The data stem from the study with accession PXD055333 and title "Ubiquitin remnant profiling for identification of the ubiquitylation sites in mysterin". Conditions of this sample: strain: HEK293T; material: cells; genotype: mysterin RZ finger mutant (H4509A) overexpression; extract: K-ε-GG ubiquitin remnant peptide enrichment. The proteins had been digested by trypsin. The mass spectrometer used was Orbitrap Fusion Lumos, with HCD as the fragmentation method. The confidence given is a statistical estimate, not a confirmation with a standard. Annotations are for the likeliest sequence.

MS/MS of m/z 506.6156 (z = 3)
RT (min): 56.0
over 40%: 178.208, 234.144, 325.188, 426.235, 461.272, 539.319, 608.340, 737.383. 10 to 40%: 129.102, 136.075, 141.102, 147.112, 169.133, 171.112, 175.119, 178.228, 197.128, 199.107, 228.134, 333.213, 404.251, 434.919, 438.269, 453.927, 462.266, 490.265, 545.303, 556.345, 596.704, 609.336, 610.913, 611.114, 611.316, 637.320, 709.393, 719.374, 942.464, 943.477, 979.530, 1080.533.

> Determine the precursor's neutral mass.
1516.825 Da, where the mass equals 3 times (m/z − 1.00728).

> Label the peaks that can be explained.
y1 +K (147.112), y2 +S (234.144), y3 +V (333.213), y4 +A (404.251), y5 +G (461.272), y6 +F (608.340), y7 +E (737.383), y8 +K(gg) (979.530), y8++ (490.265), b2 +TP (199.107), b4 +VQ (426.235), b5 +I (539.319), y1-H2O (129.102), y7-H2O (719.374), a2 (171.112), PV-CO internal (169.133), PV internal (197.128), VQ internal (228.134), PVQ internal (325.188), PVQI internal (438.269)

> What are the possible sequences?
TPVQIK(gg)EFGAVSK
Confidence in the match: firm, 99%
Runners-up: none in contention

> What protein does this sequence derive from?
U3 small nucleolar RNA-associated protein 15 homolog (UTP15, Q8TED0), residues 31 to 43.